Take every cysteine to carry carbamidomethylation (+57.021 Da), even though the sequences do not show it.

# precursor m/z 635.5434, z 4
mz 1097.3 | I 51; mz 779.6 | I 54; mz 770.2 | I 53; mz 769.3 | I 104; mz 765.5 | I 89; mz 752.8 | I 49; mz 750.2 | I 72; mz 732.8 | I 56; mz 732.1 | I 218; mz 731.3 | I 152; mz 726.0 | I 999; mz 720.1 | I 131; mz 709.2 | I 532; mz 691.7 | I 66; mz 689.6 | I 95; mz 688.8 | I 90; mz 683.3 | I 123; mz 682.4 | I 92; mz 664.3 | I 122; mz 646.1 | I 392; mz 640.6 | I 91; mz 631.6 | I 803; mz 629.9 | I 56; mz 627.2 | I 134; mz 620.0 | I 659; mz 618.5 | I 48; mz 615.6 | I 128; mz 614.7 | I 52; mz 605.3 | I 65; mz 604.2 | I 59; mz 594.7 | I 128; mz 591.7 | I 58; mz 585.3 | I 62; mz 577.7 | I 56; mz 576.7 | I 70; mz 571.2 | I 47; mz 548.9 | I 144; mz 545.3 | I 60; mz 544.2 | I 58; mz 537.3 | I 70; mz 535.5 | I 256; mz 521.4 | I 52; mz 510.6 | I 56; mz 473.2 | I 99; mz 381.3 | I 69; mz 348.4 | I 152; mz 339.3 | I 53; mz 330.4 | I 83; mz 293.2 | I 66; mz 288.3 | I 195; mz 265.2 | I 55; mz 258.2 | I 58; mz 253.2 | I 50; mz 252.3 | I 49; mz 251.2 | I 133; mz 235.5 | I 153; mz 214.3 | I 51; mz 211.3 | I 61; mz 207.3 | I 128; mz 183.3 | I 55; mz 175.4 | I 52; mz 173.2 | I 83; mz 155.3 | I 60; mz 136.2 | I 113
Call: M[+15.9949]SIQEYELIHQDKEDESCLR
How sure: 0.99
Runners-up: none close
Modifications: oxidation on M1 | Elemental formula: C105H167N29O40S2 | Calculated monoisotopic mass: 2538.1367 Da | Explained intensity: 31% | Source protein: Phosducin (Pdc, Q9QW08) | Species: Mus musculus | Order not shown by the fragments: M1-S2, Q4-E5, Y6-L8, Q11-E14, S17-C18
Fragment assignments:
136.2 → immonium Y
175.4 → y1
207.3 → a2
235.5 → b2
288.3 → y2
330.4 → b3-H2O
348.4 → b3
473.2 → y11+++
535.5 → y4
605.3 → b5
640.6 → y10++
646.1 → y15+++
664.3 → y5
709.2 → y11++
765.5 → y12++
769.3 → y18+++
779.6 → y6

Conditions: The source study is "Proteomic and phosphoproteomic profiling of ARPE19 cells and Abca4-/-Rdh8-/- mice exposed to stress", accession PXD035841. Species listed for the study: Homo sapiens and Mus musculus. Protease for the digest: trypsin. Acquisition: HCD on Orbitrap Fusion Lumos. Fragment tolerance: 0.5 m/z.